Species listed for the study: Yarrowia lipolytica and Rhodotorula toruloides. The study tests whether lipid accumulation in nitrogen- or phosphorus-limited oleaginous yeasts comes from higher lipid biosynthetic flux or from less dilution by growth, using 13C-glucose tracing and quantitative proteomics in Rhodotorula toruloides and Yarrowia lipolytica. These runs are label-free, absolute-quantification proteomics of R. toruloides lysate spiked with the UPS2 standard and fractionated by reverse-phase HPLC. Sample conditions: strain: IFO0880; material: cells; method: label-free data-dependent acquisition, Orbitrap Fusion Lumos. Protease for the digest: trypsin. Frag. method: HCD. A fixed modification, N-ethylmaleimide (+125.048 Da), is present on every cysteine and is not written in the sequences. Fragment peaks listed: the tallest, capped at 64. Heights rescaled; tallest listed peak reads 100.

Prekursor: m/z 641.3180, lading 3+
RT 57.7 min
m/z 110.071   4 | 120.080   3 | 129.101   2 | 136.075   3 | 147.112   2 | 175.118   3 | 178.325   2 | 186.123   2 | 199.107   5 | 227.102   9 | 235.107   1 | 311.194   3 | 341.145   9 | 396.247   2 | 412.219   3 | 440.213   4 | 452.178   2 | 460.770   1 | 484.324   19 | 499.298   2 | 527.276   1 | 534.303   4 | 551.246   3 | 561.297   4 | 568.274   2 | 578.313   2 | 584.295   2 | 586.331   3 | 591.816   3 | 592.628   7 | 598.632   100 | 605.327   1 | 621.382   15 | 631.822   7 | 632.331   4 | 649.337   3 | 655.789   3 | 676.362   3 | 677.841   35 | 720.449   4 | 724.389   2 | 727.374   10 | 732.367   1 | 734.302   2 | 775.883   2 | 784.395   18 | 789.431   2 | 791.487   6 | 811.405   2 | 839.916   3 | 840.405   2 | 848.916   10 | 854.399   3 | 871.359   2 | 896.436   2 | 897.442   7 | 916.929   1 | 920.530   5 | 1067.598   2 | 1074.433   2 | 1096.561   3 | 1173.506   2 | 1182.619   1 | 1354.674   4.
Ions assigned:
- 598.632: y16+++
- 677.841: y12++
- 484.324: y4
- 784.395: y14++
- 621.382: y5
- 727.374: y13++
- 848.916: y15++
- 227.102: internal PE
- 341.145: internal PEN
- 897.442: y16++
- 791.487: y7
- 199.107: internal PE-CO
- 920.530: y8
- 1354.674: y12
- 720.449: y6
- 534.303: y9++
- 440.213: internal PENV
- 110.071: H immonium
- 591.816: y10++
- 311.194: y5++
- 175.118: y1
- 839.916: y15-H2O++
- 120.080: F immonium
- 551.246: b6-NH3
- 452.178: b5-NH3
- 840.405: y15-NH3++
- 568.274: b6
- 1067.598: y9
- 396.247: y7++
- 775.883: y14-NH3++
- 1182.619: y10
- 460.770: y8++
Candidate peptides:
1. GAPENVGDDFEAVHPVIR (0.99)
Monoisotopic mass: 1920.9330 Da
Explained intensity: 78%
Bonds covered: 13 of 17
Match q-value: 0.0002
Protein match: Putative TfdA family taurine dioxygenase (FGENESH: predicted gene_16.78, A0A0K3CV70)
Order taken from the database: G1-A2, G7-D8, P15-I17